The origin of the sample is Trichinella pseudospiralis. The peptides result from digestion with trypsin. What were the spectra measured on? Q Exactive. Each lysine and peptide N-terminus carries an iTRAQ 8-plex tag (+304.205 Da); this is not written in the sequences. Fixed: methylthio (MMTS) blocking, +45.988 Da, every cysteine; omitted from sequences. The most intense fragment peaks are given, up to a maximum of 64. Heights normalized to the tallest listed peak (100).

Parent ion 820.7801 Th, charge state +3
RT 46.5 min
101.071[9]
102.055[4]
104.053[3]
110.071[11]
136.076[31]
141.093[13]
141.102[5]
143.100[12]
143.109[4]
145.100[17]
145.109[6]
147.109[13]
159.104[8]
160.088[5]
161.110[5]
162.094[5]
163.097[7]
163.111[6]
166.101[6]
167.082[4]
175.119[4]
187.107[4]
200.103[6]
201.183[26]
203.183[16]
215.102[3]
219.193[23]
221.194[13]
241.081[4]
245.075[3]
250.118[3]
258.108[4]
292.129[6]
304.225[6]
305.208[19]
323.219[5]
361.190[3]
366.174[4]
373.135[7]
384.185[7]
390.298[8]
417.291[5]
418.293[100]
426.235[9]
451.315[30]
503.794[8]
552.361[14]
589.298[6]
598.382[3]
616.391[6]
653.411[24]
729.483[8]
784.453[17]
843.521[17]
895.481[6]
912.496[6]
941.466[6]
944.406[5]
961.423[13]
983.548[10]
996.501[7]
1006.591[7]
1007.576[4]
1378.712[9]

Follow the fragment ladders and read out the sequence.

In neutral form, the 3+ precursor at m/z 820.7801 has a mass of 2459.318 Da.

y series, read from the C-terminus, beginning at water plus a proton (19.018):
y1 451.315: +432.297 = K(+304.21)
y2 552.361: +101.046 = T
y3 653.411: +101.050 = T
y4 784.453: +131.042 = M
y5 912.496: +128.043 = Q
y6 983.548: +71.052 = A
From: last y ion; to: whole peptide (MH+); difference: 1476.78 = a gap of unknown composition

Stepping through the b ions from the N-terminus, beginning from a proton (1.007):
b1 418.293: +417.286 = L/I with the terminal +304.21
b3 616.391: +198.098 = a gap (could be P + T, in either order)
b4 729.483: +113.092 = L/I
b5 843.521: +114.038 = N
b6 1006.591: +163.070 = Y
b? 1378.712: +372.121 = a gap of unknown composition

Between the cleavages of b 1378.712 and y 983.548, by the precursor mass: 99.07 = V

Result: L<198.098>LNY<372.121>VAQMTTK, incomplete where a mass is shown. Any L could be I.

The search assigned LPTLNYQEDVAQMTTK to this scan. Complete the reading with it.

PT accounts for the 198.098 gap (calc. 198.100).
QED accounts for the 372.121 gap (calc. 372.128).
Calculated mass 2459.319 Da; observed 2459.318 Da.

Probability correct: 99%
Fragment assignments: 101.071 [Imm-Q] | 102.055 [Imm-E] | 104.053 [Imm-M] | 136.076 [Imm-Y] | 187.107 [internal DV-CO] | 200.103 [internal AQ] | 215.102 [internal DV] | 245.075 [internal ED] | 258.108 [internal QE] | 292.129 [internal YQ] | 373.135 [internal QED] | 390.298 [a1] | 418.293 [b1] | 426.235 [internal PTLN] | 451.315 [y1] | 552.361 [y2] | 589.298 [internal PTLNY] | 598.382 [b3-H2O] | 616.391 [b3] | 653.411 [y3] | 729.483 [b4] | 784.453 [y4] | 843.521 [b5] | 895.481 [y5-NH3] | 912.496 [y5] | 983.548 [y6] | 1006.591 [b6] | 1378.712 [b9]